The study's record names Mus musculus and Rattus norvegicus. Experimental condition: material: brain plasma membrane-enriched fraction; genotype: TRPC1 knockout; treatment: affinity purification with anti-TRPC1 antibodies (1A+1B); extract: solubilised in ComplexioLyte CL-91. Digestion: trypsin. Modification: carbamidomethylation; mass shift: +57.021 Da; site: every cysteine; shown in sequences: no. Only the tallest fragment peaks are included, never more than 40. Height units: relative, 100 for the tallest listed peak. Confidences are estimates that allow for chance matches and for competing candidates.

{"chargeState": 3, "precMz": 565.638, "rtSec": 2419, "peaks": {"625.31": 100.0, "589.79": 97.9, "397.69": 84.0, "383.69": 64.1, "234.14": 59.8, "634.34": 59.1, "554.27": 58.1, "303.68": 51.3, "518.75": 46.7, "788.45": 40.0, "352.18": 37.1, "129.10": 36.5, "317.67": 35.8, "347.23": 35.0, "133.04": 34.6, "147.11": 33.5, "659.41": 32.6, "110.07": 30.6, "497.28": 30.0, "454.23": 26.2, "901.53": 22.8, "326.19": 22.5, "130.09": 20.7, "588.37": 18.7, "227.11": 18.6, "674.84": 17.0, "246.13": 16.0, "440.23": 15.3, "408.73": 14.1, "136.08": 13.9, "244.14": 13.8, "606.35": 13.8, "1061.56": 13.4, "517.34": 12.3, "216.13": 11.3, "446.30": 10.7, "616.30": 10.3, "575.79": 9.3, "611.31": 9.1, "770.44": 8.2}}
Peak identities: 147.11 -> y(1) +K; 347.23 -> y(3) +SI; 606.35 -> y(6) +ATS; 303.68 -> y(6)²⁺; 674.84 -> b(14)²⁺; 129.10 -> y(1)-H2O; 130.09 -> y(1)-NH3
Candidates, best first: {"KEM[Oxidation]ALLAGATSATSSIK": 0.90}
Theoretical neutral mass: 1693.8920 Da
Matched intensity: 16%
Cleavages seen: 3 of 16
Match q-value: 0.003
Source protein: E3 ubiquitin-protein ligase BRE1B (Rnf40, Q3U319)
Measured neutral mass: 1693.892 Da